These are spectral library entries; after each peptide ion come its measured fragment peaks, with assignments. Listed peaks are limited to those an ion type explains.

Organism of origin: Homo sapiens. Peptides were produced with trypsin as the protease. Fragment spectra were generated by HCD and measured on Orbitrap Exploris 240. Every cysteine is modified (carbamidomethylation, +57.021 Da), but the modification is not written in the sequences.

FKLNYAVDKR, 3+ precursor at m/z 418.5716
[101.108, 5] = immonium K
[112.087, 7] = immonium R-NH3
[120.081, 100] = immonium F
[136.076, 52] = immonium Y
[158.092, 5] = y1-NH3
[175.119, 64] = y1
[276.171, 6] = b2
[286.187, 5] = y2-NH3
[303.213, 96] = y2
[376.208, 7] = y6^2+
[401.216, 4] = y3-NH3
[433.229, 6] = y7^2+
[489.767, 7] = y8^2+
[517.308, 18] = y4
[553.819, 6] = y9^2+
[588.345, 21] = y5
[666.359, 6] = b5
[751.411, 15] = y6
[848.421, 4] = y7-NH3
Estimated confidence: 0.99

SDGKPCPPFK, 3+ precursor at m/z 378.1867
[120.081, 7] = immonium F
[129.102, 100] = y1-H2O
[130.086, 10] = y1-NH3
[133.043, 1] = immonium C(cam)
[147.113, 10] = y1
[175.071, 12] = a2
[203.066, 8] = b2
[294.179, 4] = y2
[342.181, 4] = int. PPF
[355.142, 1] = int. PCP
[373.186, 13] = y6^2+
[391.234, 11] = y3
[465.742, 1] = y8^2+
[470.278, 4] = y4-H2O
[488.286, 58] = y4
[523.261, 2] = y9^2+
[599.263, 2] = int. PCPPF
[627.256, 1] = b6-H2O
[648.317, 5] = y5
[745.369, 32] = y6
Estimated confidence: 0.99

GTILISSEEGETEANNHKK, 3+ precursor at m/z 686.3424
[102.055, 14] = immonium E
[110.071, 24] = immonium H
[129.102, 84] = y1-H2O
[130.086, 28] = y1-NH3
[147.113, 63] = y1
[159.077, 14] = b2
[244.166, 17] = a3
[254.150, 100] = b3-H2O
[272.159, 41] = b3
[357.248, 14] = a4
[367.231, 9] = b4-H2O
[385.243, 29] = b4
[412.263, 9] = y3
[433.156, 9] = int. SSEE
[619.792, 10] = y11-H2O^2+
[640.343, 13] = y5
[684.307, 10] = y12-H2O^2+
[711.383, 22] = y6
[736.828, 15] = y13^2+
[771.347, 17] = y14-H2O^2+
[771.836, 22] = y14-NH3^2+
[780.349, 67] = y14^2+
[827.894, 10] = y15-H2O^2+
[828.373, 13] = y15-NH3^2+
[828.873, 16] = y15-NH3^2+ M+1
[836.888, 32] = y15^2+
[840.429, 15] = y7
[893.436, 15] = y16^2+
[941.467, 20] = y8
[1070.518, 16] = y9
[1110.522, 16] = y10-NH3
[1127.532, 27] = y10
Estimated confidence: 0.99

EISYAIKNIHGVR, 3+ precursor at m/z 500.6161
[102.055, 14] = a1
[110.071, 62] = immonium H
[136.076, 68] = immonium Y
[158.093, 13] = y1-NH3
[175.119, 52] = y1
[215.138, 100] = a2
[225.122, 11] = b2-H2O
[243.135, 11] = b2
[312.154, 11] = b3-H2O
[322.141, 40] = int. SYA
[331.209, 23] = y3
[412.250, 22] = y7^2+
[468.268, 36] = y4
[468.791, 12] = y8^2+
[494.608, 10] = precursor-H2O^3+
[504.307, 31] = y9^2+
[581.354, 14] = y5
[585.837, 14] = y10^2+
[629.351, 30] = y11^2+
[695.389, 47] = y6
[823.484, 61] = y7
[936.563, 15] = y8
Estimated confidence: 0.99

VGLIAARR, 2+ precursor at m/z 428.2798
[112.087, 20] = immonium R-NH3
[129.102, 25] = a2
[129.112, 3] = immonium R
[143.118, 9] = int. GL-CO
[157.097, 23] = b2
[157.108, 4] = y1-H2O
[158.092, 5] = y1-NH3
[171.112, 6] = int. GL
[175.119, 100] = y1
[185.128, 3] = int. IA
[199.180, 14] = int. LI-CO
[227.175, 5] = int. LI
[237.149, 7] = y4^2+
[270.181, 45] = b3
[284.197, 5] = int. GLI
[285.178, 3] = y5-NH3^2+
[293.692, 24] = y5^2+
[299.182, 5] = int. AAR
[314.192, 2] = y2-NH3
[331.220, 5] = y2
[350.234, 31] = y6^2+
[355.232, 3] = int. GLIA
[355.270, 6] = a4
[378.745, 53] = y7^2+
[383.265, 3] = b4
[385.230, 10] = y3-NH3
[402.256, 11] = y3
[412.264, 7] = int. IAAR
[419.274, 5] = precursor-H2O^2+
[419.767, 9] = precursor-NH3^2+
[455.285, 4] = y4-H2O
[456.267, 53] = y4-NH3
[473.294, 44] = y4
[569.352, 37] = y5-NH3
[586.380, 26] = y5
[653.446, 5] = a7
[681.441, 19] = b7
[739.457, 43] = y7-NH3
[756.483, 18] = y7
Estimated confidence: 0.99